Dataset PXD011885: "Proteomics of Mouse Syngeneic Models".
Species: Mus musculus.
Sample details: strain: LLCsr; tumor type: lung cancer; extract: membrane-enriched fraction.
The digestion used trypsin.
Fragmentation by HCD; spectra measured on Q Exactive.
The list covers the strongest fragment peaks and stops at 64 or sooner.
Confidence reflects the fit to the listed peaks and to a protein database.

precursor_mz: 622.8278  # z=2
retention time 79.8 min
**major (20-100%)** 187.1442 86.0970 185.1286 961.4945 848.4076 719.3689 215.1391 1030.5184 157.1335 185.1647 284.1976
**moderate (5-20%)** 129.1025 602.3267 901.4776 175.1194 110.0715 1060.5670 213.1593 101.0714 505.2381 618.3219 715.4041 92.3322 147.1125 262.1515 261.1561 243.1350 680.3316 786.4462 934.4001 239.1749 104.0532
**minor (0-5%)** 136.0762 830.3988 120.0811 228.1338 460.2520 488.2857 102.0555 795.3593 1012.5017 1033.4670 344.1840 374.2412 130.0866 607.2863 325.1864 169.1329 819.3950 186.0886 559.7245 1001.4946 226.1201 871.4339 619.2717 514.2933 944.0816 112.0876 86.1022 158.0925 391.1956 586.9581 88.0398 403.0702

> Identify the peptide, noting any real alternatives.
1. TLEDAINNLNK | confident

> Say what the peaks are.
imm. L/I at 86.0970, imm. D at 88.0398, imm. E at 102.0555, y1-H2O at 129.1025, y1-NH3 at 130.0866, y1 at 147.1125, a2 at 187.1442, b2 at 215.1391, internal IN at 228.1338, internal LE at 243.1350, y2 at 261.1561, b3 at 344.1840, y3 at 374.2412, y4 at 488.2857, y5 at 602.3267, y6 at 715.4041, y7 at 786.4462, y8 at 901.4776, y9-H2O at 1012.5017, y9 at 1030.5184
Probable co-eluting peptide: ALVLETLNESR [z=2] - y1 at 175.1194, b2 at 185.1286, y2 at 262.1515, b3 at 284.1976, y3 at 391.1956, y4 at 505.2381, y5 at 618.3219, y6 at 719.3689, y7 at 848.4076, y8 at 961.4945, y9 at 1060.5670